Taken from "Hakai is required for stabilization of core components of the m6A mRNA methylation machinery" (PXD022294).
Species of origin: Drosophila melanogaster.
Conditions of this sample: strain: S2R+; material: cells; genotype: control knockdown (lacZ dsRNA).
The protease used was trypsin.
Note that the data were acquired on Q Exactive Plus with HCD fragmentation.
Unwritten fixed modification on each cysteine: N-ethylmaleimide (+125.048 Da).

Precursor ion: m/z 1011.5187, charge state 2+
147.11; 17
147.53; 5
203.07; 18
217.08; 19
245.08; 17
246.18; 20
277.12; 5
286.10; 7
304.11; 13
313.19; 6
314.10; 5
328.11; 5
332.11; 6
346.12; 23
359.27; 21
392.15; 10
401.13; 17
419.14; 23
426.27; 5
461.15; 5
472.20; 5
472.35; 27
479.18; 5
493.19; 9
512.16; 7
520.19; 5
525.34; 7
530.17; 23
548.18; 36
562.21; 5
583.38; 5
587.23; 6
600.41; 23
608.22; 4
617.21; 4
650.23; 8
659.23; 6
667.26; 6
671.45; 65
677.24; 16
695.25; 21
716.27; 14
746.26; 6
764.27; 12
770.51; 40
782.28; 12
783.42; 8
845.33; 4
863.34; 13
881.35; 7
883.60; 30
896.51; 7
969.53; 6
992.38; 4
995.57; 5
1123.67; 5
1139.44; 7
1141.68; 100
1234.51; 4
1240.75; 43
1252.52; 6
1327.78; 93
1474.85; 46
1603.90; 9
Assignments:
y(1)	147.11
y(2)	246.18
y(3)	359.27
y(4)	472.35
y(5)	600.41
y(6)	671.45
y(7)	770.51
y(8)	883.60
y(10)	1141.68
y(11)	1240.75
y(12)	1327.78
y(13)	1474.85
y(14)	1603.90
b(2)	203.07
b(3)	304.11
b(4)	419.14
b(5)	548.18
b(6)	695.25
b(7)	782.28
b(8)	881.35
b(10)	1139.44
b(11)	1252.52
y(5)-NH3	583.38
y(10)-H2O	1123.67
b(3)-H2O	286.10
b(4)-H2O	401.13
b(5)-H2O	530.17
b(6)-H2O	677.24
b(7)-H2O	764.27
b(8)-H2O	863.34
b(9)-H2O	992.38
b(11)-H2O	1234.51
a(5)	520.19
a(6)	667.26
internal DT	217.08
internal DE	245.08
internal EF	277.12
internal AQL	313.19
internal DTD-H2O	314.10
internal TDE-H2O	328.11
internal DTD	332.11
internal TDE	346.12
internal DEF	392.15
internal AQLL	426.27
internal DTDE	461.15
internal DEFS	479.18
internal TDEF	493.19
Best hit: SDTDEFSVEELVAQLLVK
Confidence: 0.99
Mods: none; Error: +1.2 ppm; Explained intensity: 90%; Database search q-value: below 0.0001; Precursor neutral mass: 2021.023 Da